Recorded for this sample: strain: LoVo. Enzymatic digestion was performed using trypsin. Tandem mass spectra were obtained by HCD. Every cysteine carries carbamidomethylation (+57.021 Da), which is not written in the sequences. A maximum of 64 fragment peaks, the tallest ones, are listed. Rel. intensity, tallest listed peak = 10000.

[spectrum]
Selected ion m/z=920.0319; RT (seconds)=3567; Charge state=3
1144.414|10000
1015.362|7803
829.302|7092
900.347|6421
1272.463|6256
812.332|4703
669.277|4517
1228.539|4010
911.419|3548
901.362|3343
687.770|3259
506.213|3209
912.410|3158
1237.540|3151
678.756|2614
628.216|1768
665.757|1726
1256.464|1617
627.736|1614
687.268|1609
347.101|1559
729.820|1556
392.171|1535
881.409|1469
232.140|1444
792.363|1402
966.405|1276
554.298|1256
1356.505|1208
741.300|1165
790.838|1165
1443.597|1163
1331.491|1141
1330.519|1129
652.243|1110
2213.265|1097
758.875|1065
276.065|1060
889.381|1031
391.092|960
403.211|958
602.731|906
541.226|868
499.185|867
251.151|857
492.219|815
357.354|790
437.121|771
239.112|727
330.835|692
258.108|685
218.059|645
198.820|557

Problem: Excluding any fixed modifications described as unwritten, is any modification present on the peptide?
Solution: Yes, it bears carbamylation on K9.

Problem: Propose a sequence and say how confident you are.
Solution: CGESGHLAK(+43.01)DCDLQEDACYNCGR
ID confidence: confident

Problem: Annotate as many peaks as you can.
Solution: b2+ (218.059), y2+ (232.140), internal HL (251.151), internal QE (258.108), internal DC (276.065), b3+ (347.101), internal DCD (391.092), y3+ (392.171), b9++ (492.219), y8-H2O++ (499.185), y4+ (506.213), b10-NH3++ (541.226), y10-H2O++ (627.736), b6+ (628.216), y5-NH3+ (652.243), y5+ (669.277), b12-NH3++ (678.756), b12++ (687.268), b7+ (741.300), b8+ (812.332), y6+ (829.302), y7+ (900.347), b9-NH3+ (966.405), y8+ (1015.362), y9+ (1144.414), y10+ (1272.463), b12-NH3+ (1356.505)

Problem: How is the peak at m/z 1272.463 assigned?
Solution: The m/z 1272.463 peak is y10+, meaning the last 10 residues (QEDACYNCGR), charge 1+.